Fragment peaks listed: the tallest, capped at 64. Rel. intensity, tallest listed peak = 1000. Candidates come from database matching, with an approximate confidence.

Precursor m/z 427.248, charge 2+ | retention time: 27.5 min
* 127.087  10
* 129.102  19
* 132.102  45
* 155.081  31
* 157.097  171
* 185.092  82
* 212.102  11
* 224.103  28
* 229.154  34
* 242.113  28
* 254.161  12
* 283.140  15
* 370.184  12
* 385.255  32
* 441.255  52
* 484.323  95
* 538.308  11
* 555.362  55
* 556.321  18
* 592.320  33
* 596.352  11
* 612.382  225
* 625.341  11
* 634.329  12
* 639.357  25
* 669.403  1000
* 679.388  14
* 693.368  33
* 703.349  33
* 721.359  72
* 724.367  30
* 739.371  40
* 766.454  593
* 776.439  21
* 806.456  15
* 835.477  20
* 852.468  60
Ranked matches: {"SPGGAVRPL": "99%"}
Elemental formula: C37H64N12O11 | Theoretical neutral mass: 852.4818 Da | Share of listed intensity explained: 83% | Bond coverage: 8 of 8 | Stretches of unproven order: none
Peak annotations: int PG-CO at 127.087 | y(1) at 132.102 | int PG at 155.081 | a(2) at 157.097 | b(2) at 185.092 | int PGG at 212.102 | b(3)-H2O at 224.103 | y(2) at 229.154 | b(3) at 242.113 | int RP at 254.161 | int PGGA at 283.140 | y(3) at 385.255 | y(4) at 484.323 | int PGGAVR at 538.308 | y(5) at 555.362 | y(6) at 612.382 | b(7) at 625.341 | y(7) at 669.403 | y(8) at 766.454

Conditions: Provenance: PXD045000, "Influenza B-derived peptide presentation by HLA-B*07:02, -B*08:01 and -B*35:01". Species: Homo sapiens. Conditions of this sample: strain: C1R.B*07:02; material: B-lymphoblastoid cells; genotype: transfected with HLA-B*07:02; treatment: uninfected; extract: HLA class I peptides immunopurified with W6/32 antibody; fraction: pool 1. The peptides went into the measurement without being digested by a protease. Measurements were performed with Q Exactive as the instrument.